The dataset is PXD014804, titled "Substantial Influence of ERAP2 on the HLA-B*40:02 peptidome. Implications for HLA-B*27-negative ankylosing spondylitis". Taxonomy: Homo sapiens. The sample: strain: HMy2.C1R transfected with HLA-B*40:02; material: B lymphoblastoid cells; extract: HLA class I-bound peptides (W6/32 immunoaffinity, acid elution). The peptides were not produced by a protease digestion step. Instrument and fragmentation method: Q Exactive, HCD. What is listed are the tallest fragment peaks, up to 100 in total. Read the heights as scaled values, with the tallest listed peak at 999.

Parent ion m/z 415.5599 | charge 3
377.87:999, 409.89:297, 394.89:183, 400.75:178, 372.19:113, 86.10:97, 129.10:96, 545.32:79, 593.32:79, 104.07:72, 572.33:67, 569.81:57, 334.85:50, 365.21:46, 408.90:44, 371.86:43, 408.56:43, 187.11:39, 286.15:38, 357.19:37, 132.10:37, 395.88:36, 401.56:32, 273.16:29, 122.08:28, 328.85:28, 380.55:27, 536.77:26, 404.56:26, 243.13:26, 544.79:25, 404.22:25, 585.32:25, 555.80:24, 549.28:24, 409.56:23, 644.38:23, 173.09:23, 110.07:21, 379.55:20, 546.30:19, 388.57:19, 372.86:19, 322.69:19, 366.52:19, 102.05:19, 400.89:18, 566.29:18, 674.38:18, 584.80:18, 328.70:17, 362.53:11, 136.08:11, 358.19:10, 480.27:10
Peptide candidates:
1. REREKEREL	98%
Modified residues: none | Elemental formula: C50H89N19O18 | Monoisotopic mass: 1243.6633 Da | Cleavages seen: 5 of 8 | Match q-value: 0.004 | Observed mass: 1243.658 Da | Order not fixed by the main ion series: R3-E4, E6-E8
Peak labels: imm(L/I) 86.10; imm(E) 102.05; y1 132.10; y2-H2O 243.13; b2 286.15; parent-H2O+++ 409.56; parent-NH3+++ 409.89; y7++ 480.27; y8++ 544.79; y4 546.30; y5 674.38